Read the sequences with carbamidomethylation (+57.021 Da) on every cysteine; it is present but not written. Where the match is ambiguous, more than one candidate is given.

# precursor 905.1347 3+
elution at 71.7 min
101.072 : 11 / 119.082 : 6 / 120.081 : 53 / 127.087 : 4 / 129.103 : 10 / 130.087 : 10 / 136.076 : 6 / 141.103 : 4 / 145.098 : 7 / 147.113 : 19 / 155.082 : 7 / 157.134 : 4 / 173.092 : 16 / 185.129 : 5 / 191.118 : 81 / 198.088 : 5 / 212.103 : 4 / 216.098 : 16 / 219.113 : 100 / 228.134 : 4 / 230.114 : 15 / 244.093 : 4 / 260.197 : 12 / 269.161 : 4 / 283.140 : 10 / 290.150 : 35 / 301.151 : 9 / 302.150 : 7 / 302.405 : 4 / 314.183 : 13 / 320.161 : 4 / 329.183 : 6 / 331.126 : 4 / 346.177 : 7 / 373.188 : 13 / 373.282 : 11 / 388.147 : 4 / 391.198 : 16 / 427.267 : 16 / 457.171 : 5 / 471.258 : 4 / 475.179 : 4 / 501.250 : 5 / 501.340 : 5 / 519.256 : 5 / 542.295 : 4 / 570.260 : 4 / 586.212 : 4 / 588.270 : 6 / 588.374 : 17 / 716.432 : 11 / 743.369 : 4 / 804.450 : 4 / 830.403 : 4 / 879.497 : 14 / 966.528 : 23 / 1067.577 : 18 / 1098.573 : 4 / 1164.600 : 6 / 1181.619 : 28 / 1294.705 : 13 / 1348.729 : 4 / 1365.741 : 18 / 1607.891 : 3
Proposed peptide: AFATQSGSQDLK[GG]ALNTSYQSQLIK (0.99)
Share of listed intensity explained: 91%
Backbone bonds with an ion: 17 of 23
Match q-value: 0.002
Species: Homo sapiens
Neutral mass: 2712.382 Da
Order not shown by the fragments: A1-F2, S6-L11
Labelled peaks:
m/z 101.072: imm Q
m/z 120.081: imm F
m/z 129.103: y1-H2O
m/z 130.087: y1-NH3
m/z 136.076: imm Y
m/z 145.098: int AT-CO
m/z 147.113: y1
m/z 155.082: int AT-H2O
m/z 157.134: int AL-CO
m/z 173.092: int AT
m/z 185.129: int AL
m/z 191.118: a2
m/z 198.088: int QS-H2O
m/z 212.103: int TQ-H2O
m/z 216.098: int QS
m/z 219.113: b2
m/z 228.134: int LN
m/z 230.114: int TQ
m/z 244.093: int QD
m/z 260.197: y2
m/z 283.140: int ATQ-H2O
m/z 290.150: b3
m/z 301.151: int ATQ
m/z 302.150: int FAT-H2O
m/z 314.183: int K[GG]A
m/z 320.161: int FAT
m/z 329.183: int LNT
m/z 331.126: int SQD
m/z 373.188: b4-H2O
m/z 373.282: y3
m/z 388.147: int GSQD
m/z 391.198: b4
m/z 427.267: int LK[GG]A
m/z 471.258: int DLK[GG]
m/z 501.250: b5-H2O
m/z 501.340: y4
m/z 519.256: b5
m/z 542.295: int DLK[GG]A
m/z 588.374: y5
m/z 716.432: y6
m/z 804.450: y13^2
m/z 879.497: y7
m/z 966.528: y8
m/z 1067.577: y9
m/z 1164.600: y10-NH3
m/z 1181.619: y10
m/z 1294.705: y11
m/z 1365.741: y12
m/z 1607.891: y13

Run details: The sample was prepared from Homo sapiens. The study develops a data-independent acquisition workflow for antibody-enriched diGly (ubiquitin remnant) peptides and applies it to TNF signaling and the circadian ubiquitinome in human cell lines. The sample: strain: U2OS; material: cells; treatment: MG132 (proteasome inhibitor); dose: 10 µM; time: 4 h; medium: DMEM with 10% fetal bovine serum; extract: diGly (K-ε-GG) antibody enrichment; fraction: pool P2. The proteins underwent trypsin digestion. Recorded with HCD fragmentation (instrument: Q Exactive).